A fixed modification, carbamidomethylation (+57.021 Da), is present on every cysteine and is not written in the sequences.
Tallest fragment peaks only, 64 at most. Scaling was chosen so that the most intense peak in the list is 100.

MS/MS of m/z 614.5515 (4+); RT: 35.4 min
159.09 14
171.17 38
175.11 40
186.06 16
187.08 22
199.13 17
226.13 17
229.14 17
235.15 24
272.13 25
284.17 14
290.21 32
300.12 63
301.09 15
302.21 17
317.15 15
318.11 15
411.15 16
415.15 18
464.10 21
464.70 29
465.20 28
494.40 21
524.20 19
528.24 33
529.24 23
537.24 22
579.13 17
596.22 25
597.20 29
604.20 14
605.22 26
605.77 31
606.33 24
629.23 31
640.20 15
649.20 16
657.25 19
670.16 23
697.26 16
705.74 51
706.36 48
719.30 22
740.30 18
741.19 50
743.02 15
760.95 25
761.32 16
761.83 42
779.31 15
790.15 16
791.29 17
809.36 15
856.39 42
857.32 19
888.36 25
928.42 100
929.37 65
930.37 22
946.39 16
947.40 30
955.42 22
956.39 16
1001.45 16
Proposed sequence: SSSSVHLM(ox)EPQTTVVHN(deam)ATDGIK [moderate, 70%]; or SSSSVH(ox)LMEPQTTVVHN(deam)ATDGIK [very weak, 20%]
Same sequence; the site is what is uncertain.
Organism: Homo sapiens | Neutral mass: 2454.177 Da
Ions assigned for the first candidate: b2 = 175.11; y3 = 317.15; y6 = 604.20; y12^2 = 629.23; y7 = 719.30; y14^2 = 741.19; y21^3 = 761.32; y8 = 856.39; y8+i = 857.32; y9 = 955.42

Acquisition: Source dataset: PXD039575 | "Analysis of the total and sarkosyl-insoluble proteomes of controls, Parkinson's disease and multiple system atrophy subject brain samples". The origin of the sample is Homo sapiens. Conditions of this sample: material: post-mortem brain tissue. The protein sample was treated with trypsin for digestion. How were the spectra acquired? On Orbitrap Fusion Lumos, using HCD. Fragment masses are of low resolution, good to about 0.5 m/z.